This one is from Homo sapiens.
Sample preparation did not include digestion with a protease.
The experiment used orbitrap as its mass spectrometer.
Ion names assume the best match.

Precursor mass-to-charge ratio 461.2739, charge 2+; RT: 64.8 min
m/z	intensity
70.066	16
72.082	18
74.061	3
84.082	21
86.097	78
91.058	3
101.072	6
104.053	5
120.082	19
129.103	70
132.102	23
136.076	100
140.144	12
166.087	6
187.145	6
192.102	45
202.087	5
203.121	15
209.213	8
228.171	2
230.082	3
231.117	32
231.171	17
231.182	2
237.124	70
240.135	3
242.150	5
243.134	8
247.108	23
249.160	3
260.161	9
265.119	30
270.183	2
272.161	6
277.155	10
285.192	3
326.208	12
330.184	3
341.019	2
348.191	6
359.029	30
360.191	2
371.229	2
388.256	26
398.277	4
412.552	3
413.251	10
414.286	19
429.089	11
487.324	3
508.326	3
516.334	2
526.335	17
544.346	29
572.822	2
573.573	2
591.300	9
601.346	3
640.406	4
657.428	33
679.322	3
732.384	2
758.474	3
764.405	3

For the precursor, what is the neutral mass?
It comes to 920.533 Da, via (m/z − 1.00728) × 2.

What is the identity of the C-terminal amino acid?
L/I, that is, leucine or isoleucine.

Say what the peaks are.
136.076: Y immonium, 86.097: L/I immonium, 237.124: a2, 657.428: y6, 265.119: b2, 544.346: y5, 388.256: y3, 132.102: y1, 247.108: b2-H2O, 84.082: K-NH3 immonium, 72.082: V immonium, 413.251: int. GVKQ, 260.161: y2, 243.134: y2-NH3, 272.161: int. TLG, 101.072: Q immonium, 242.150: y2-H2O, 398.277: int. LGVK, 640.406: y6-NH3, 758.474: y7, 487.324: y4, 285.192: int. GVK, 74.061: T immonium, 270.183: int. LGV, 371.229: y3-NH3, 228.171: int. VK, 360.191: b3-H2O

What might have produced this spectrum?
YTLGVKQL - very strong, 99%

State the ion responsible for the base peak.
The ion at m/z 136.076 is Y immonium, corresponding to the immonium ion of tyrosine.

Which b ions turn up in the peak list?
b2.